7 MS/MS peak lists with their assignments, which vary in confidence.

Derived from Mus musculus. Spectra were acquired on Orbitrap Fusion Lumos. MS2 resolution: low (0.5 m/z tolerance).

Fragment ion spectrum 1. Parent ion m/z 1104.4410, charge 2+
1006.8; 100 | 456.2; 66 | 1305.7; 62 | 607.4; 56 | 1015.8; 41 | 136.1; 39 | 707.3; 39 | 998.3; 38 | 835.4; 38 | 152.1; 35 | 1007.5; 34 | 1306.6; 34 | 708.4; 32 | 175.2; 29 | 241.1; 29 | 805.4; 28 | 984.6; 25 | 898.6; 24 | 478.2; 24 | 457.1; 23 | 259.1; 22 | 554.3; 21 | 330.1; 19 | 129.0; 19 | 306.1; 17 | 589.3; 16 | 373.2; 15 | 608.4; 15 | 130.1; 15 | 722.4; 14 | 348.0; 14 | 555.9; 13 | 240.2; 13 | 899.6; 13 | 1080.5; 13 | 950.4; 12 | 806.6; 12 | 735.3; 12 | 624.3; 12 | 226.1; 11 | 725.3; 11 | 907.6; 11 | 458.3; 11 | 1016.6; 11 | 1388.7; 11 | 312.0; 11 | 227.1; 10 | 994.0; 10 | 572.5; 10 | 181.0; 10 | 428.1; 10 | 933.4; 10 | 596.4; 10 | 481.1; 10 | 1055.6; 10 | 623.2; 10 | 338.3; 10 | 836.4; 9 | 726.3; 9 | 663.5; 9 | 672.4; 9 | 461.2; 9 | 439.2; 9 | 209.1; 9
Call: TDRT[Phospho]PAT[Phospho]PEEDLDETTTR
ID confidence: 0.95
Next best: nothing close
Precursor mass error: +0.3 ppm | Measured neutral mass: 2206.867 Da
What each peak is:
* 175.2 = y1
* 478.2 = y4
* 607.4 = y5
* 835.4 = y7
* 950.4 = y8
* 1305.7 = y11
* 373.2 = b3
* 554.3 = b4
* 461.2 = y4-NH3
* 589.3 = y5-H2O
* 933.4 = y8-NH3
* 456.2 = b4-H3PO4
* 624.3 = b6-H3PO4
* 805.4 = b7-H3PO4
* 623.2 = a5
* 722.4 = y6 or b6
* 1388.7 = y12-H3PO4 or b12-H3PO4
* 1055.6 = precursor-H3PO4²⁺
* 457.1 = b4-H3PO4+i
* 608.4 = y5+i
* 806.6 = b7-H3PO4+i
* 836.4 = y7+i
* 1306.6 = y11+i

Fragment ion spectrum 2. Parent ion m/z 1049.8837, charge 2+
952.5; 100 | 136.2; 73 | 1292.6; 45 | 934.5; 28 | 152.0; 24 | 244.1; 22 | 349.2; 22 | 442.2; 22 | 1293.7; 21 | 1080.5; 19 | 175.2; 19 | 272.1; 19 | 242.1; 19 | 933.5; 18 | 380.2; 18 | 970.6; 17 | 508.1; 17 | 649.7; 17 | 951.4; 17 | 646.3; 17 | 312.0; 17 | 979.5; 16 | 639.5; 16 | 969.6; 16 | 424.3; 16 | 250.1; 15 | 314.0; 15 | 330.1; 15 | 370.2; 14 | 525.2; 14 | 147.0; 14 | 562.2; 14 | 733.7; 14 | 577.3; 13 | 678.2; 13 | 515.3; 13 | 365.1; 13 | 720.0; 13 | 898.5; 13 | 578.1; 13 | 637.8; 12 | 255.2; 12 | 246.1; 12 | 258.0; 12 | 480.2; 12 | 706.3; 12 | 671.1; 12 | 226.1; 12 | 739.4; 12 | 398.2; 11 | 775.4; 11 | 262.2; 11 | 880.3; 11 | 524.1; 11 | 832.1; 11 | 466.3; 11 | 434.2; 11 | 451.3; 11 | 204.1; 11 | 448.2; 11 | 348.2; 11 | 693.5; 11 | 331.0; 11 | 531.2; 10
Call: LQDS[Phospho]S[Phospho]DPDTGSEEEVSSR isolated at M+1
ID confidence: 0.99
Next best: nothing close
Measured neutral mass: 2097.753 Da (M+1 peak)
What each peak is:
* 175.2 = y1
* 262.2 = y2
* 349.2 = y3
* 448.2 = y4
* 577.3 = y5
* 706.3 = y6
* 979.5 = y9
* 1080.5 = y10
* 1292.6 = y12
* 242.1 = b2
* 524.1 = b4
* 1293.7 = y12+i

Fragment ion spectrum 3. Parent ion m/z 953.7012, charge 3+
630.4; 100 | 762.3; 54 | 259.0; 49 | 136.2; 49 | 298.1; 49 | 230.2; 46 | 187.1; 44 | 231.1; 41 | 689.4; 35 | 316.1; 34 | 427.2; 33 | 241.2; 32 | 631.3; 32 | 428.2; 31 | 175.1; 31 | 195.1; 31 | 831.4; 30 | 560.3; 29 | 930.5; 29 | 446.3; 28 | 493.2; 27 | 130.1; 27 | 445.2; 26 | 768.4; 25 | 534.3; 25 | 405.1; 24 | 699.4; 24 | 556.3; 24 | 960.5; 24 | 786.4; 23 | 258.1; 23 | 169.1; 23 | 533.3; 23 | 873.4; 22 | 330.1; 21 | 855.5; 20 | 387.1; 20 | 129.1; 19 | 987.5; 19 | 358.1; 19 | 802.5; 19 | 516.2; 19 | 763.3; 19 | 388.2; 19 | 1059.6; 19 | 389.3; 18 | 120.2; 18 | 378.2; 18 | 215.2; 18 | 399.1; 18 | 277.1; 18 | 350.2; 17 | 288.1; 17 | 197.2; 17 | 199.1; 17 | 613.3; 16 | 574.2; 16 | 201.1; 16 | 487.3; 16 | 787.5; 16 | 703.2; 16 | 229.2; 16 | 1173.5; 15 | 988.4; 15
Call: EEGEEFEDNMDVFDDSSSS[Phospho]PSGTLR
ID confidence: 0.95
Next best: nothing close
Precursor mass error: +2.4 ppm | Measured neutral mass: 2858.082 Da
What each peak is:
* 175.1 = y1
* 195.1 = y3²⁺
* 446.3 = y4
* 533.3 = y5
* 630.4 = y6
* 1173.5 = y11
* 259.0 = b2
* 316.1 = b3
* 445.2 = b4
* 574.2 = b5
* 516.2 = y5-NH3
* 699.4 = y7-H3PO4
* 350.2 = y7-H3PO4²⁺
* 873.4 = y9-H3PO4
* 960.5 = y10-H3PO4
* 298.1 = b3-H2O
* 427.2 = b4-H2O
* 703.2 = b6-H2O
* 288.1 = y2 or a3
* 786.4 = y8-H3PO4 or b13²⁺
* 120.2 = F immonium
* 631.3 = y6+i

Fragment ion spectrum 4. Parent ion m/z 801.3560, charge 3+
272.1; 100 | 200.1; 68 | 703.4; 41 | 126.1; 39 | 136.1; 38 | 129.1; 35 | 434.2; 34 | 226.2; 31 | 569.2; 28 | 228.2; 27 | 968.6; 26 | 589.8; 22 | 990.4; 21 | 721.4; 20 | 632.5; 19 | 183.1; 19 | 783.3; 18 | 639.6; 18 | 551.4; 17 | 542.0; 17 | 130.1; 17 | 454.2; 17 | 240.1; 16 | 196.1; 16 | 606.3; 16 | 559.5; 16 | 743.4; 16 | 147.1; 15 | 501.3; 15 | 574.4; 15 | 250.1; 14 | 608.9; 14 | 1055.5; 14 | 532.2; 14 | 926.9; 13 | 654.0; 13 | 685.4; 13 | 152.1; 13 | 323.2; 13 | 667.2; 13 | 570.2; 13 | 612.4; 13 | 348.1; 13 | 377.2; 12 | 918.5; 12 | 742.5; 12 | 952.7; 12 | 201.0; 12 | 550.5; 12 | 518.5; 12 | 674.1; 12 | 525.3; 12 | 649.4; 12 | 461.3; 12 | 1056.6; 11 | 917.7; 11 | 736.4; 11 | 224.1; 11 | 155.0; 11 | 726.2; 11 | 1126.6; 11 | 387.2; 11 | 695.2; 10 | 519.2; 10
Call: NLGS[Phospho]PPKS[Phospho]PTHASPQHTQTEK
ID confidence: 0.85
Next best: NLGS[Phospho]PPKSPT[Phospho]HASPQHTQTEK [0.10]
Too few site-determining ions to place the modification firmly.
Precursor mass error: -0.1 ppm | Measured neutral mass: 2401.046 Da
What each peak is (best match):
* 147.1 = y1
* 377.2 = y3
* 606.3 = y5
* 743.4 = y6
* 968.6 = y8
* 1055.5 = y9
* 1126.6 = y10
* 632.5 = y11²⁺
* 228.2 = b2
* 129.1 = y1-H2O
* 434.2 = b4-H2O
* 532.2 = b5-NH3
* 589.8 = b11-H3PO4²⁺
* 200.1 = a2
* 1056.6 = y9+i

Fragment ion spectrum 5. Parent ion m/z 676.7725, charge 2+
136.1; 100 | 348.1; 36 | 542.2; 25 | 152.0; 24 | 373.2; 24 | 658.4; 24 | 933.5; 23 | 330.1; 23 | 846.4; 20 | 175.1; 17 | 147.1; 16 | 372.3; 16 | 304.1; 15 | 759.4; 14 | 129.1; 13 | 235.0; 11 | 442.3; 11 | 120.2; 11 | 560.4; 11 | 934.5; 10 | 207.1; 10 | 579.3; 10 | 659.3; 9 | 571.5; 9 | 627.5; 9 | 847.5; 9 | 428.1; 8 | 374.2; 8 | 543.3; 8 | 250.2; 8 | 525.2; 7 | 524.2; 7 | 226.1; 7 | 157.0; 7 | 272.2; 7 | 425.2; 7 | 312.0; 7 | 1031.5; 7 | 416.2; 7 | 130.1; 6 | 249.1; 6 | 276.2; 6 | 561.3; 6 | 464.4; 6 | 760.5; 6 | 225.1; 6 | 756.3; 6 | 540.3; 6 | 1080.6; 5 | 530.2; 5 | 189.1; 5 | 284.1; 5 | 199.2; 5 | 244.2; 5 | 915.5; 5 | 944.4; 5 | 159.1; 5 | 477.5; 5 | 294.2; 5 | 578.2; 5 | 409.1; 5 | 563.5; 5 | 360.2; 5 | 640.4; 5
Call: SSFSSTSES[Phospho]PTR
ID confidence: 0.98
Next best: nothing close
Precursor mass error: +0.8 ppm | Measured neutral mass: 1351.530 Da
What each peak is:
* 276.2 = y2
* 373.2 = y3
* 540.3 = y4
* 756.3 = y6
* 944.4 = y8
* 1031.5 = y9
* 409.1 = b4
* 442.3 = y4-H3PO4
* 658.4 = y6-H3PO4
* 759.4 = y7-H3PO4
* 846.4 = y8-H3PO4
* 933.5 = y9-H3PO4
* 304.1 = b3-H2O
* 579.3 = b6-H2O
* 147.1 = a2
* 294.2 = a3
* 175.1 = b2 or y1
* 120.2 = F immonium
* 374.2 = y3+i
* 659.3 = y6-H3PO4+i
* 760.5 = y7-H3PO4+i
* 847.5 = y8-H3PO4+i
* 934.5 = y9-H3PO4+i

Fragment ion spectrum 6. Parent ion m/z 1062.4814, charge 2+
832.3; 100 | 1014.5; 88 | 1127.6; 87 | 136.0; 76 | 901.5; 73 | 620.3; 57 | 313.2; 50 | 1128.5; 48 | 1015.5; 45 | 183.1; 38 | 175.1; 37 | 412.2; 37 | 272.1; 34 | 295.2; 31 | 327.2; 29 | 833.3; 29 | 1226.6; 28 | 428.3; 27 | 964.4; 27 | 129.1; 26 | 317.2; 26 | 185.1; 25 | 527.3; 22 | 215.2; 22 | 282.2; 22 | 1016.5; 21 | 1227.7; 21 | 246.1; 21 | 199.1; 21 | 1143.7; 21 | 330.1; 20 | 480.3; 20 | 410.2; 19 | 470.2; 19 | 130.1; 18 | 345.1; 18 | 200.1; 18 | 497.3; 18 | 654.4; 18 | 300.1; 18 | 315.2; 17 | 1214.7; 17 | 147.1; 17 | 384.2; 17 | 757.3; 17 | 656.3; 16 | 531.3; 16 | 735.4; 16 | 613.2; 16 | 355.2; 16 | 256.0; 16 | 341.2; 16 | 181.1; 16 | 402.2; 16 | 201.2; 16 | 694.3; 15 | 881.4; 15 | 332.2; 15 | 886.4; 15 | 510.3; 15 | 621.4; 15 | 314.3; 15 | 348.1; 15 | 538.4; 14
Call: ESGVDPSQVLLS[Phospho]PDSSEAAR
ID confidence: 0.99
Next best: nothing close
Precursor mass error: +3.0 ppm | Measured neutral mass: 2122.948 Da
What each peak is:
* 175.1 = y1
* 317.2 = y3
* 620.3 = y6
* 735.4 = y7
* 832.3 = y8
* 613.2 = y11²⁺
* 300.1 = y3-NH3
* 901.5 = y9-H3PO4
* 1014.5 = y10-H3PO4
* 1127.6 = y11-H3PO4
* 1226.6 = y12-H3PO4
* 199.1 = b2-H2O
* 256.0 = b3-H2O
* 355.2 = b4-H2O
* 470.2 = b5-H2O
* 881.4 = b9-H2O
* 345.1 = a4
* 246.1 = y2 or a3
* 621.4 = y6+i
* 833.3 = y8+i
* 1015.5 = y10-H3PO4+i
* 1128.5 = y11-H3PO4+i
* 1227.7 = y12-H3PO4+i

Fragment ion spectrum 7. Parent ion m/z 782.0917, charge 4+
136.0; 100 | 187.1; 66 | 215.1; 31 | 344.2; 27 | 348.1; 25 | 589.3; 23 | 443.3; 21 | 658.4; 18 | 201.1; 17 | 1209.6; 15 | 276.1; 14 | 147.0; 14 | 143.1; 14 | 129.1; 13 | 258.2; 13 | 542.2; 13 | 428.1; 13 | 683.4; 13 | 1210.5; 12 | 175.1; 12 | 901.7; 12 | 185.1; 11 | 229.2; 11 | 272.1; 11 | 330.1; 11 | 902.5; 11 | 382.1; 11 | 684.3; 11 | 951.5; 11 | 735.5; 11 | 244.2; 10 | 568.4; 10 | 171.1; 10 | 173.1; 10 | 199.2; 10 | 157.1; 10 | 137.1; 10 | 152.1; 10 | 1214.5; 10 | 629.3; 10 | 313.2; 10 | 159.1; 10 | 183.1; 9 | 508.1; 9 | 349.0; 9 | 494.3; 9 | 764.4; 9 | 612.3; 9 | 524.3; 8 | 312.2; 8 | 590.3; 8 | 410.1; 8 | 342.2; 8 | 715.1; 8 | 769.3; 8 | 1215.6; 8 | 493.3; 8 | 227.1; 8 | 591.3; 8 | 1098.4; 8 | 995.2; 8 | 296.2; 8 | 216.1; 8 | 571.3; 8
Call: unassigned
Measured neutral mass: 3124.338 Da